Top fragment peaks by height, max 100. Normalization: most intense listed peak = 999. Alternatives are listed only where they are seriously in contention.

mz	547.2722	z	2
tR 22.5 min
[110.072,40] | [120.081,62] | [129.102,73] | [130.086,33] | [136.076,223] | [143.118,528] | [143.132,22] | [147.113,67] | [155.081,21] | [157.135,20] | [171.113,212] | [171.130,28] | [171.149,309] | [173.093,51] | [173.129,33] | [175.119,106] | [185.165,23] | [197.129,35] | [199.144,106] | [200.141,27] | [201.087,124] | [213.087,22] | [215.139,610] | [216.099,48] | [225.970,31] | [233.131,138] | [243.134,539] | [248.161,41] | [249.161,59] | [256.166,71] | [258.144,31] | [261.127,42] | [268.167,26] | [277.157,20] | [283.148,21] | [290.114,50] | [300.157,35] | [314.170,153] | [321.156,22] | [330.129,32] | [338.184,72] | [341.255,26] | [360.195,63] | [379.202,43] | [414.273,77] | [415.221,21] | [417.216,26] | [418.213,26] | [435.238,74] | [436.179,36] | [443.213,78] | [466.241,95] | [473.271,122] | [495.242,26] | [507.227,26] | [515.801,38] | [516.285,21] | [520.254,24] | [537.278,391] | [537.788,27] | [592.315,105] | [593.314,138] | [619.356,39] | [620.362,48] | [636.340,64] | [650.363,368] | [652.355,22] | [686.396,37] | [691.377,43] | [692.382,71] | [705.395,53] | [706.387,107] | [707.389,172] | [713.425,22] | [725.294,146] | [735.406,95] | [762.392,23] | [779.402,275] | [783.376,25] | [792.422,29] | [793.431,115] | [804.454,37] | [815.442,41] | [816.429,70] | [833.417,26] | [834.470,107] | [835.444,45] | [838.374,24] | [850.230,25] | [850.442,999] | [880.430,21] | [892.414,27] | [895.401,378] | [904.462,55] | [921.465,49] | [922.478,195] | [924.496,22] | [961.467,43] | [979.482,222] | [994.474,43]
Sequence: VVGLSMAC(cam)EK (confidence 0.90)
PTMs: carbamidomethylation on C8
Chemical formula: C45H80N12O15S2
Share of listed intensity explained: 14%
Residues whose order the peaks leave open: S5-M6, C8-E9
Matched peaks: 129.102 (y1-H2O), 130.086 (y1-NH3), 147.113 (y1), 171.149 (a2), 199.144 (b2), 256.166 (b3), 258.144 (y2-H2O), 436.179 (y3), 507.227 (y4), 725.294 (y6), 838.374 (y7), 895.401 (y8), 994.474 (y9)

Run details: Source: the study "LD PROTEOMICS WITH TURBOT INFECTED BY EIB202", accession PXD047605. The sample was prepared from Scophthalmus maximus. The sample: material: liver lipid droplets; time: 48 hours post-injection; treatment: PBS injection (control). The protein sample was treated with trypsin for digestion. Instrument = Q Exactive HF; fragmentation = HCD.